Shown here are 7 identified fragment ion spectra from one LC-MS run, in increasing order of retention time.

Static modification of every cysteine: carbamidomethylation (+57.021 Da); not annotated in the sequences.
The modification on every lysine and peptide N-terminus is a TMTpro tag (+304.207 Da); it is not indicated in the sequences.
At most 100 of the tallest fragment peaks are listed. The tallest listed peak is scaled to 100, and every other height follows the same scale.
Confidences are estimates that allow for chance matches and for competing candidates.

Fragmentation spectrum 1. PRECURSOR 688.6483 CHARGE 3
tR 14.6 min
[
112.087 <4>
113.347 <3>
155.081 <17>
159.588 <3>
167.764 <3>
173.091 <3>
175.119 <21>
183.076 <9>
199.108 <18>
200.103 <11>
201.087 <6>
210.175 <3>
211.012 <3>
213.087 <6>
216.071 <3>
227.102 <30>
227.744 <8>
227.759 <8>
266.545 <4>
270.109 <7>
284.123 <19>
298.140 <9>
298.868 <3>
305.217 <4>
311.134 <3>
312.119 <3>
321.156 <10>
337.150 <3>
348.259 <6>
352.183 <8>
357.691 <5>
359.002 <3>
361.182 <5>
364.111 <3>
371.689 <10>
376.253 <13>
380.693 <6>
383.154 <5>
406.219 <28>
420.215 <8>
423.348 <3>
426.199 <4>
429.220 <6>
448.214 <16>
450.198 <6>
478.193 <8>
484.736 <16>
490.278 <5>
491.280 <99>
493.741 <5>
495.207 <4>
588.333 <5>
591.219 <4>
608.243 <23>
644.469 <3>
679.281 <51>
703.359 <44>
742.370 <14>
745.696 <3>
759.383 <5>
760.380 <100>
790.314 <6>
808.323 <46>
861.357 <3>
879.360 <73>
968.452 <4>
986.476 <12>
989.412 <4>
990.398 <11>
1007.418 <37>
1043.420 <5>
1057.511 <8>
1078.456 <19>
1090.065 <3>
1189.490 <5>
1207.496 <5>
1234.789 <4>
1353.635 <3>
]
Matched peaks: 175.12 (y1); 361.18 (y3); 448.21 (y4); 608.24 (y5); 679.28 (y6); 808.32 (y7); 879.36 (y8); 1007.42 (y9); 1078.46 (y10); 1207.50 (y11); 376.25 (b1); 491.28 (b2); 588.33 (b3); 703.36 (b4); 760.38 (b5); 986.48 (b7); 1057.51 (b8); 591.22 (y5-NH3); 790.31 (y7-H2O); 861.36 (y8-H2O); 989.41 (y9-H2O); 990.40 (y9-NH3); 495.21 (y9-H2O++); 1189.49 (y11-H2O); 742.37 (b5-H2O); 968.45 (b7-H2O); 348.26 (a1); 155.08 (int GP); 173.09 (int EA-CO); 183.08 (int EA-H2O); 199.11 (int PE-CO); 200.10 (int AQ); 201.09 (int EA); 213.09 (int DP); 227.10 (int PE); 270.11 (int PDG); 284.12 (int GPE); 298.14 (int PEA); 426.20 (int PEAQ); 112.09 (imm R-NH3)
Peptide matches:
- ADPDGPEAQAEACSGER | 0.99
Formula: C76[13C]7H131N23[15N]2O34S
Matched intensity: 78%
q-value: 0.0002

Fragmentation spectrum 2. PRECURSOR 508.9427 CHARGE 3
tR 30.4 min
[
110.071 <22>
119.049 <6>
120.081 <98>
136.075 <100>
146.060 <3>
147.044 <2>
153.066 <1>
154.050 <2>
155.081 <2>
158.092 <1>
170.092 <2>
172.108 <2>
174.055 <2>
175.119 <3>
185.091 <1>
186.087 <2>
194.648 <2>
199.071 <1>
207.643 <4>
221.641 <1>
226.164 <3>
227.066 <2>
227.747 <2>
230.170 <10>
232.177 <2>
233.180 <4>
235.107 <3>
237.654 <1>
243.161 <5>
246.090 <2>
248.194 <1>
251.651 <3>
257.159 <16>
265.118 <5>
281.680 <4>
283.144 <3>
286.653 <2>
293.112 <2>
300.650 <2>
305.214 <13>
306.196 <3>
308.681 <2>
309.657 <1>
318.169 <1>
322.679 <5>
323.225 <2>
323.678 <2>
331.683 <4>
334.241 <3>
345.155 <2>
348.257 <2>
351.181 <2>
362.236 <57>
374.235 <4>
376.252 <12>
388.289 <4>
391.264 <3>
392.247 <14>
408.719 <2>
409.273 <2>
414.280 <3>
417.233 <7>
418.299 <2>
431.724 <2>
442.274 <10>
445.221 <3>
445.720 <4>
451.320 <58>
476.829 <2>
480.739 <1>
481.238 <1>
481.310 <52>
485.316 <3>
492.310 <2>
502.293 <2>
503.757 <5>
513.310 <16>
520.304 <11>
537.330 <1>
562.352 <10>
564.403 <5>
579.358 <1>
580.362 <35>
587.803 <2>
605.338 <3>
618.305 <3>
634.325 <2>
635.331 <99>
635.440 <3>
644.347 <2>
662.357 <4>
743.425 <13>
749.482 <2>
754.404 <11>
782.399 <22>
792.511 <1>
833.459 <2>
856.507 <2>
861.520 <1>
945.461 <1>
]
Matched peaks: 451.32 (y1); 226.16 (y1++); 580.36 (y2); 743.43 (y3); 392.25 (b1); 520.30 (b2); 635.33 (b3); 782.40 (b4); 945.46 (b5); 562.35 (y2-H2O); 281.68 (y2-H2O++); 502.29 (b2-H2O); 618.31 (b3-NH3); 492.31 (a2); 754.40 (a4); 265.12 (int YE-CO); 293.11 (int YE); 120.08 (imm F); 136.08 (imm Y); 305.21 (cleaved tag)
Peptide matches:
- SQDFYEK | 0.98
Formula: C57[13C]14H107N11[15N]4O21
Matched intensity: 58%
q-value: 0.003

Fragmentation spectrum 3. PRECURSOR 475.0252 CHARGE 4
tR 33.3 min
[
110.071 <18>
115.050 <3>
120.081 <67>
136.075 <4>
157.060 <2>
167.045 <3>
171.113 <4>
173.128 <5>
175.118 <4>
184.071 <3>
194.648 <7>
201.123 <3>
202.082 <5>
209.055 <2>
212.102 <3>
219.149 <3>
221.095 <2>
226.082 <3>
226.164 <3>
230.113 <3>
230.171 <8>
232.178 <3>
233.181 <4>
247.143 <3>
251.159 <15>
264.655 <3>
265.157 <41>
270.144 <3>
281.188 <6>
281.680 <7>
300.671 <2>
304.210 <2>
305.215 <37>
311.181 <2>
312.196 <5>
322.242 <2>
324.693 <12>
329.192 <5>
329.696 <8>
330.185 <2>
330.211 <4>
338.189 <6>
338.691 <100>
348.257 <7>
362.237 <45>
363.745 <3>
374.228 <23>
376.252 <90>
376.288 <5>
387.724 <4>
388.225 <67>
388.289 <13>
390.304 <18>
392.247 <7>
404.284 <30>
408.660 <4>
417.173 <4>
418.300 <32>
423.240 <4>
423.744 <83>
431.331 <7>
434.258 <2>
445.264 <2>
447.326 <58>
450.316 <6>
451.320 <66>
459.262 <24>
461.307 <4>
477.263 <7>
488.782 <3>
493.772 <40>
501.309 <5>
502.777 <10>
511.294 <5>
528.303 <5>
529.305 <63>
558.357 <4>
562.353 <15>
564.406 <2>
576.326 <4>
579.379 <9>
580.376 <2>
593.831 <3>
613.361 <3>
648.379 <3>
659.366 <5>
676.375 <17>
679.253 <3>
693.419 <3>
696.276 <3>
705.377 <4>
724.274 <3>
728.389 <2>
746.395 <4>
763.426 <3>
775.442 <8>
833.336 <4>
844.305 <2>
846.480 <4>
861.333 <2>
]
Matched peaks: 451.32 (y1); 226.16 (y1++); 579.38 (y2); 693.42 (y3); 392.25 (b1); 529.31 (b2); 265.16 (b2++); 676.38 (b3); 338.69 (b3++); 775.44 (b4); 388.23 (b4++); 846.48 (b5); 423.74 (b5++); 459.26 (b6++); 502.78 (b7++); 562.35 (y2-NH3); 281.68 (y2-NH3++); 763.43 (y4-NH3); 511.29 (b2-H2O); 493.77 (b7-H2O++); 593.83 (b9-H2O++); 501.31 (a2); 648.38 (a3); 171.11 (int VA); 173.13 (int SL-CO); 184.07 (int SN-H2O); 201.12 (int SL); 202.08 (int SN); 212.10 (int AAS-H2O); 219.15 (int FV-CO); 230.11 (int AAS); 247.14 (int FV); 110.07 (imm H); 120.08 (imm F); 305.22 (cleaved tag)
Peptide matches:
- SHFVAASLSNQK | 0.99
Formula: C72[13C]14H139N19[15N]4O24
Matched intensity: 57%
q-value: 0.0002

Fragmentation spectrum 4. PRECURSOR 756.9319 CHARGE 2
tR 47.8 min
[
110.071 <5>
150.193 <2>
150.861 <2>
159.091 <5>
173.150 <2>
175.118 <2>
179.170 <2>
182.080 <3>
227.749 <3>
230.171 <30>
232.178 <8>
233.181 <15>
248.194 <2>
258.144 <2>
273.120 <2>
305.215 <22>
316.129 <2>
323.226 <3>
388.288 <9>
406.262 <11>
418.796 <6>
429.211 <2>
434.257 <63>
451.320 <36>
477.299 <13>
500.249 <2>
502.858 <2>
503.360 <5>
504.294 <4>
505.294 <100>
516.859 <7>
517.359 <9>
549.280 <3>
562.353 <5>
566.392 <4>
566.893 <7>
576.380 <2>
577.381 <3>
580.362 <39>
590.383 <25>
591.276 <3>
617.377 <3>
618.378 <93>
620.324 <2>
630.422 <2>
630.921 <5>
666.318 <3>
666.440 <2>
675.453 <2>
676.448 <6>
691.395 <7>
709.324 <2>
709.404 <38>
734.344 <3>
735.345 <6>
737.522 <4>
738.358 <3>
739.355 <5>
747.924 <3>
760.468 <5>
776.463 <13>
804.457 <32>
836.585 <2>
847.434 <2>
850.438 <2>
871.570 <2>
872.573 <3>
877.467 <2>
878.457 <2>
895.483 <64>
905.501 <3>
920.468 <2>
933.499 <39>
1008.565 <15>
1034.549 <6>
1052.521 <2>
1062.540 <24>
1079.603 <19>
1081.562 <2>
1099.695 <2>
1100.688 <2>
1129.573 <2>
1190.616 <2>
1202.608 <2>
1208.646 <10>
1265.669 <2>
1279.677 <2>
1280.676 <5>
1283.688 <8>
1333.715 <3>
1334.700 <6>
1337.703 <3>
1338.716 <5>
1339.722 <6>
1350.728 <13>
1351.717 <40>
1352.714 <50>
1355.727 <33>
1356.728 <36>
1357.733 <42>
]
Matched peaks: 451.32 (y1); 580.36 (y2); 709.40 (y3); 895.48 (y4); 1008.57 (y5); 1079.60 (y6); 434.26 (b1); 505.29 (b2); 618.38 (b3); 804.46 (b4); 933.50 (b5); 1062.54 (b6); 562.35 (y2-H2O); 691.40 (y3-H2O); 877.47 (y4-H2O); 878.46 (y4-NH3); 406.26 (a1); 477.30 (a2); 590.38 (a3); 776.46 (a4); 905.50 (a5); 1034.55 (a6); 747.92 (parent-H2O++); 316.13 (int WE); 429.21 (int IWE); 500.25 (int AIWE); 159.09 (imm W); 305.22 (cleaved tag)
Peptide matches:
- EAIWEEK | 0.99
Formula: C57[13C]14H111N11[15N]4O20
Matched intensity: 58%
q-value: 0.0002

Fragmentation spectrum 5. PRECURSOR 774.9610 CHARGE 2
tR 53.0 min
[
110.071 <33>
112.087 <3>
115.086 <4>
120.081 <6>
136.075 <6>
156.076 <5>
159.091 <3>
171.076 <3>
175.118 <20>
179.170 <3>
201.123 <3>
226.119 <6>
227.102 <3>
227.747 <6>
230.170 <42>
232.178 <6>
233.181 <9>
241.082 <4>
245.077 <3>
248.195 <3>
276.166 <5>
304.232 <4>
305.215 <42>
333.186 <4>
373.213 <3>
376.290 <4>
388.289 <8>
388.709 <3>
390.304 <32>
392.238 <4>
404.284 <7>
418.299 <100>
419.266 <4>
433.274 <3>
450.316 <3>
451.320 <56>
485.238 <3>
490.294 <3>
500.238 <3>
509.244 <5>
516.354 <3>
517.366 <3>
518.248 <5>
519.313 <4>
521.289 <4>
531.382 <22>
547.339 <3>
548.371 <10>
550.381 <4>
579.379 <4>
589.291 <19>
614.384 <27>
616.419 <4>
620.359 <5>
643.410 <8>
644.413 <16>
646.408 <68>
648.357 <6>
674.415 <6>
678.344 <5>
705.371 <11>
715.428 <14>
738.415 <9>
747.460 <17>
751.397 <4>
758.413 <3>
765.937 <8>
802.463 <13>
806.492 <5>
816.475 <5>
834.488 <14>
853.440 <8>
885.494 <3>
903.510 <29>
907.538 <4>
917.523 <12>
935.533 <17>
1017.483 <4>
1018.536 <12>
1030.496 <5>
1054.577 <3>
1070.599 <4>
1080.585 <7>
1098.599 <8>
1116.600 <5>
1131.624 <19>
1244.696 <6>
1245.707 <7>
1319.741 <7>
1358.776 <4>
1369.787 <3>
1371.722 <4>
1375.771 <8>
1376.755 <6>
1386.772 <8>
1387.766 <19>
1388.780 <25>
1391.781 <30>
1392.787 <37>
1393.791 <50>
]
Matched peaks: 451.32 (y1); 614.38 (y2); 715.43 (y3); 802.46 (y4); 903.51 (y5); 1018.54 (y6); 1131.62 (y7); 418.30 (b1); 531.38 (b2); 646.41 (b3); 747.46 (b4); 834.49 (b5); 935.53 (b6); 1098.60 (b7); 885.49 (y5-H2O); 816.48 (b5-H2O); 917.52 (b6-H2O); 1080.59 (b7-H2O); 390.30 (a1); 806.49 (a5); 907.54 (a6); 1070.60 (a7); 136.08 (imm Y); 305.22 (cleaved tag)
Peptide matches:
- LLDTSTYK | 0.99
Formula: C58[13C]14H119N11[15N]4O21
Matched intensity: 47%
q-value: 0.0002

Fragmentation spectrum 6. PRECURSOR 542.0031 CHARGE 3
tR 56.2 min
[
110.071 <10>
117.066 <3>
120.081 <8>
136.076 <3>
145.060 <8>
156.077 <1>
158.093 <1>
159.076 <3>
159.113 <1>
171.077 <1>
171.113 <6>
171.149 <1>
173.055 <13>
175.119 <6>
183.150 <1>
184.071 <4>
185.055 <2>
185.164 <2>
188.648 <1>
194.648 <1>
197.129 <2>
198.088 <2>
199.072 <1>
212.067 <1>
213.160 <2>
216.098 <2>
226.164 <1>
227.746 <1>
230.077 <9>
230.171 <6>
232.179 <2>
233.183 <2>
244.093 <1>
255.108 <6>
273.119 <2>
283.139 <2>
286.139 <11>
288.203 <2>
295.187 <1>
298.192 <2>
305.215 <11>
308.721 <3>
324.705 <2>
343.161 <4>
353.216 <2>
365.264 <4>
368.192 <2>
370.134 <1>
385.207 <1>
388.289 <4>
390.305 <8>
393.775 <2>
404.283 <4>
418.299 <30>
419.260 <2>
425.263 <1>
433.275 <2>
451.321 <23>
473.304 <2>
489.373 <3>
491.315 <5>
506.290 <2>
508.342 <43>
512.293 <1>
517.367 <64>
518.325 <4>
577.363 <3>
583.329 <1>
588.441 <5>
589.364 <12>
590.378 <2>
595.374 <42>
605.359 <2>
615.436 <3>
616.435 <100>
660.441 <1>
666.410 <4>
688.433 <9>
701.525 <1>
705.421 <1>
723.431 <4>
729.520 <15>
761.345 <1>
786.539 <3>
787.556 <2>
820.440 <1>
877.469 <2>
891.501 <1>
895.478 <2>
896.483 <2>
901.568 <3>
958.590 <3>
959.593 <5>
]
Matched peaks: 451.32 (y1); 226.16 (y1++); 508.34 (y2); 595.37 (y3); 298.19 (y3++); 666.41 (y4); 723.43 (y5); 895.48 (y7); 418.30 (b1); 517.37 (b2); 616.44 (b3); 729.52 (b4); 786.54 (b5); 901.57 (b6); 958.59 (b7); 491.32 (y2-NH3); 577.36 (y3-H2O); 324.71 (y4-H2O++); 705.42 (y5-H2O); 353.22 (y5-H2O++); 877.47 (y7-H2O); 390.31 (a1); 489.37 (a2); 588.44 (a3); 701.53 (a4); 117.07 (int SG-CO); 145.06 (int SG); 159.08 (int AS); 171.11 (int LG); 173.06 (int GD); 185.16 (int VL-CO); 198.09 (int GAS-H2O); 213.16 (int VL); 216.10 (int GAS); 230.08 (int GDG); 244.09 (int DGA); 273.12 (int GASG); 286.14 (int LGD); 343.16 (int LGDG); 385.21 (int VLGD); 305.22 (cleaved tag); 896.48 (y7 isotope)
Peptide matches:
- IVVLGDGASGK | 0.99
Formula: C60[13C]14H128N14[15N]4O21
Matched intensity: 76%
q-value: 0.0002

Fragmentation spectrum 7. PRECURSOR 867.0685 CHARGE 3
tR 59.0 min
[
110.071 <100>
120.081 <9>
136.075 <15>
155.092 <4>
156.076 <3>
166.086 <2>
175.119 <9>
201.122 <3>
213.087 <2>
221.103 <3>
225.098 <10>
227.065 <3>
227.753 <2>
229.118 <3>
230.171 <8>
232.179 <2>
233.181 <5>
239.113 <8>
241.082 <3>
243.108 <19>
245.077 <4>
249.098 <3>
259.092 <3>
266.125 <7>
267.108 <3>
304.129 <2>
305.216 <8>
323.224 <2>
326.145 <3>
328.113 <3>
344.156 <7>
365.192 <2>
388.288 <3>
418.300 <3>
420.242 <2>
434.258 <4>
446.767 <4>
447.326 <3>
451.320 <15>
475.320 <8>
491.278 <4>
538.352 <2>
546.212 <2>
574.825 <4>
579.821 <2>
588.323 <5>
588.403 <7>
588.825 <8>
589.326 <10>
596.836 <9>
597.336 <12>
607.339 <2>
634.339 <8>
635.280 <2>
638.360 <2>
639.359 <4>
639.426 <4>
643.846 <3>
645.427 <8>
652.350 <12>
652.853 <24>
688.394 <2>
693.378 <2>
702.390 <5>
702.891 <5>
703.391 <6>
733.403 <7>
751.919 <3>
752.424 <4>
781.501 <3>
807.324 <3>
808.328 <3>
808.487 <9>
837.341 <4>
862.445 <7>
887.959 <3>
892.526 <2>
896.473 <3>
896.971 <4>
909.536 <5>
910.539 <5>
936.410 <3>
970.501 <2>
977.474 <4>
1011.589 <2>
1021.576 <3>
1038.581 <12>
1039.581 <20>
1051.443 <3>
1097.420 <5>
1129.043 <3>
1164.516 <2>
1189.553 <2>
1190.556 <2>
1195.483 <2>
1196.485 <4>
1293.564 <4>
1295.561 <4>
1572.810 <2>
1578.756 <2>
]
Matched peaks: 175.12 (y1); 635.28 (y5); 837.34 (y7); 936.41 (y8); 1051.44 (y9); 1164.52 (y10); 1293.56 (y11); 634.34 (b3); 733.40 (b4); 862.45 (b5); 977.47 (b6); 1189.55 (b8-H2O); 305.22 (cleaved tag); 1190.56 (b8-H2O isotope)
Peptide matches:
- AEEVEDETVELDVSDEEMAR | 0.90
Formula: C100[13C]7H172N24[15N]2O46S
Matched intensity: 11%
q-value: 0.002

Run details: Origin (species): Homo sapiens. Sample conditions: material: cells. Cleavage enzyme: trypsin. Fragmentation | HCD.